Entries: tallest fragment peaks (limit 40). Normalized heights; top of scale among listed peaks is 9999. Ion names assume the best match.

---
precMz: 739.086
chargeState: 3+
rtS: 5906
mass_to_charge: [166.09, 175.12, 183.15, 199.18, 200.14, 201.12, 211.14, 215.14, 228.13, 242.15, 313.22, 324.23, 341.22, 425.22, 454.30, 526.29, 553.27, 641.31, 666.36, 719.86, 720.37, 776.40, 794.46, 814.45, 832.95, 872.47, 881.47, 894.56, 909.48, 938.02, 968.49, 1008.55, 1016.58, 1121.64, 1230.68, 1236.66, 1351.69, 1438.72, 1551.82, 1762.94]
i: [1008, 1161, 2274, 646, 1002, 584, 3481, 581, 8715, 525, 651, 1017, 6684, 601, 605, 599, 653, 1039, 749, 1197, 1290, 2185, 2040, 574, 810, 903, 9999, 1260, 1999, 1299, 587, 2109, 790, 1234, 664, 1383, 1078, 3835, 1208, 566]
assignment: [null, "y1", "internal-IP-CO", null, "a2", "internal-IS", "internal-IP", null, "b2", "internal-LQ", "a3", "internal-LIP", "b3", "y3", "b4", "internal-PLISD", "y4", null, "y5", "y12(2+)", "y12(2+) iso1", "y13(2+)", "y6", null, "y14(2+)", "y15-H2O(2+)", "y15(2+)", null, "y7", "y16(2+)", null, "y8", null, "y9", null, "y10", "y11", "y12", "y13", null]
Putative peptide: (cam)-LGLIPLISDDIVDKLQYSR
Assignment confidence: favoured
Competing matches: none close

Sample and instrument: The material is from Homo sapiens. Conditions of this sample: material: cells; extract: anti-Flag immunoprecipitation. The proteins were cleaved with trypsin. Recorded with HCD fragmentation (instrument: Q Exactive HF).